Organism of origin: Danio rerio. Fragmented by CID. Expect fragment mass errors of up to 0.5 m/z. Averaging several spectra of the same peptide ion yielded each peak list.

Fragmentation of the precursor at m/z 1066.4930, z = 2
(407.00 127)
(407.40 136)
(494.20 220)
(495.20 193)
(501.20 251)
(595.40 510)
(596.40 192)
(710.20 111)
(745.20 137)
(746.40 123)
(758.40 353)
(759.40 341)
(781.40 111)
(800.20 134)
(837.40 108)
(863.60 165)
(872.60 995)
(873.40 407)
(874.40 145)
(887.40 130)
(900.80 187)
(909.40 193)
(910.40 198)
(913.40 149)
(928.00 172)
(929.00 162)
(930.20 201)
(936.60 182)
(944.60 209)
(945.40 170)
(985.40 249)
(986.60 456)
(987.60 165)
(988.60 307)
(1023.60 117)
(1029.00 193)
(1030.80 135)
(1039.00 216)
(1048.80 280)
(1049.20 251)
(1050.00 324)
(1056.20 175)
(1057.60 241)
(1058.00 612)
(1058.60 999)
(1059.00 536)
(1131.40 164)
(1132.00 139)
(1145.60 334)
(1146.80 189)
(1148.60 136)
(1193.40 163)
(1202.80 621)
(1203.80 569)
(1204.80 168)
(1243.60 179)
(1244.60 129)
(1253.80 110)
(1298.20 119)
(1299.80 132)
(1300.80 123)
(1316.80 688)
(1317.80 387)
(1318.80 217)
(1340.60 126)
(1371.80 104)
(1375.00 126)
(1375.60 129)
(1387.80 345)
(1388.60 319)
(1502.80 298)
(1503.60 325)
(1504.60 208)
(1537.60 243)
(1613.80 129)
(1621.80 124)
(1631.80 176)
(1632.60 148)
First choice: LMAGQEDANGC(+57.02)INYTSFIK, high
Monoisotopic mass: 2130.9714 Da | Share of listed intensity explained: 43% | Bonds covered: 13 of 18
Peak identities: y3 at 407.40 | y4 at 494.20 | b5 at 501.20 | y5 at 595.40 | y5 isotope at 596.40 | b7 at 745.20 | y6 at 758.40 | y7 at 872.60 | y7 isotope at 873.40 | b9-NH3 at 913.40 | y17++ at 944.60 | y8 at 985.40 | precursor-H2O++ at 1057.60 | y9 at 1145.60 | y10 at 1202.80 | y10 isotope at 1203.80 | b12-NH3 at 1243.60 | b12-NH3 isotope at 1244.60 | y11 at 1316.80 | y11 isotope at 1317.80 | y12 at 1387.80 | y13 at 1502.80 | b14 at 1537.60 | y14-H2O at 1613.80 | b15-NH3 at 1621.80 | y14 at 1631.80